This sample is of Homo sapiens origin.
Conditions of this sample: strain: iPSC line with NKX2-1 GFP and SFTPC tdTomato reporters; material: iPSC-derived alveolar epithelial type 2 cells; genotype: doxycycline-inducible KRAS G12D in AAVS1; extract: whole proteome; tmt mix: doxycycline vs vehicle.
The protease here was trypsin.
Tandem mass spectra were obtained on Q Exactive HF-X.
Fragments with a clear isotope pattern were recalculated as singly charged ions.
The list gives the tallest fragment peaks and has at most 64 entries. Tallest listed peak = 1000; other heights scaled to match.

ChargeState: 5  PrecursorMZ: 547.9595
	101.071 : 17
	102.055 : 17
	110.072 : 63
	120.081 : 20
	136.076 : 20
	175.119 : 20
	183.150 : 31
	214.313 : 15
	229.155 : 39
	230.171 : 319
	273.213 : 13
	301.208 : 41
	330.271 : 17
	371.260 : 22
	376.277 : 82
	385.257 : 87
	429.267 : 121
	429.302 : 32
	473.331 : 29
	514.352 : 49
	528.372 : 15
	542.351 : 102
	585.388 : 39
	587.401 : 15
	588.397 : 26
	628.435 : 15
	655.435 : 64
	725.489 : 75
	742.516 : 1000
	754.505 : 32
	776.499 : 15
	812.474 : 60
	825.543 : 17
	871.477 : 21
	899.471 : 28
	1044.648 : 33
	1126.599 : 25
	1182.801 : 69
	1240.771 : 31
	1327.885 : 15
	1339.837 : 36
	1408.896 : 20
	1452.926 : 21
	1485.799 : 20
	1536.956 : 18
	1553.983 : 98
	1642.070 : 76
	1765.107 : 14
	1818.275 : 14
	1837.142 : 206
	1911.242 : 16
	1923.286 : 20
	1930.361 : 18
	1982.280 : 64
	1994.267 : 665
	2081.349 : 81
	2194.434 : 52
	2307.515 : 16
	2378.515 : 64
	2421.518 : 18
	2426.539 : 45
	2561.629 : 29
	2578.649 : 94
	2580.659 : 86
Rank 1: [+229.1629]-AQILVAK[+229.1629]PELK[+229.1629]DPIRK[+229.1629]
Estimated probability: 0.99
Mods: a TMT 6/10/11-plex tag on the N-terminus, a TMT 6/10/11-plex tag on K7, a TMT 6/10/11-plex tag on K11 and a TMT 6/10/11-plex tag on K16
Calculated mass: 2734.7608 Da
Precursor mass error: +0.1 ppm
Matched intensity: 70%
Backbone bonds with an ion: 10 of 15
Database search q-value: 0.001
Source protein: Chromobox protein homolog 2 (CBX2, Q14781)
Location: 147-162
Organism: Homo sapiens
Measured neutral mass: 2734.761 Da
Order taken from the database: P8-E9, L10-D12, P13-R15
Explained peaks: 101.071 immonium Q, 102.055 immonium E, 230.171 intact tag, 273.213 a1, 301.208 b1, 376.277 y1, 429.267 b2, 429.302 int(AK[+229.1629]), 514.352 a3, 528.372 int(VAK[+229.1629]), 542.351 b3, 628.435 y3-NH3, 655.435 b4, 725.489 y4-NH3, 742.516 y4, 754.505 b5, 812.474 int(PELK[+229.1629]D), 825.543 b6, 1182.801 b7, 1327.885 y7, 1408.896 b9, 1536.956 y9-NH3, 1553.983 y9, 1911.242 y10, 1982.280 y11, 1994.267 b12, 2081.349 y12, 2194.434 y13, 2307.515 y14